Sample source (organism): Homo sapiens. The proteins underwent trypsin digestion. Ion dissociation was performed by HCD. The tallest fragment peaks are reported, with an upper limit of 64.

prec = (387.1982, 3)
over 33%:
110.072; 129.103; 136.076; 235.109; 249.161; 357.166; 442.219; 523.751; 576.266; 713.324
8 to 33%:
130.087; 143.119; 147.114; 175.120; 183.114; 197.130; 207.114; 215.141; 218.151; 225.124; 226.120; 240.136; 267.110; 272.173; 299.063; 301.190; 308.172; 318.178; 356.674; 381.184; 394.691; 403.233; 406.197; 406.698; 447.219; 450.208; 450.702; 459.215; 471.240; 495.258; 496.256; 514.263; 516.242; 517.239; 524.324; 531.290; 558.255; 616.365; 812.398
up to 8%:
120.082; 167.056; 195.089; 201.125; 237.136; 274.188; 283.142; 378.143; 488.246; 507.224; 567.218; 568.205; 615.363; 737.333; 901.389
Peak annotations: {"147.114": "y1 +K", "318.178": "y3 +GN", "447.219": "y4 +E", "576.266": "y5 +Q(+0.98)", "713.324": "y6 +H", "357.166": "y6++", "812.398": "y7 +V", "406.698": "y7++", "442.219": "y8++ +A", "523.751": "y9++ +Y", "129.103": "y1-H2O", "130.087": "y1-NH3", "558.255": "y5-H2O", "249.161": "a2", "207.114": "int(YA-CO)", "235.109": "int(YA)", "237.136": "int(VH)", "267.110": "int(HQ(+0.98))", "308.172": "int(AVH)", "471.240": "int(YAVH)", "110.072": "imm(H)", "136.076": "imm(Y)"}
Putative peptide: LYAVHQ(+0.98)EGNK
How sure: 0.99
Monoisotopic mass: 1158.5669 Da | Error: +5.0 ppm | Observed mass: 1158.573 Da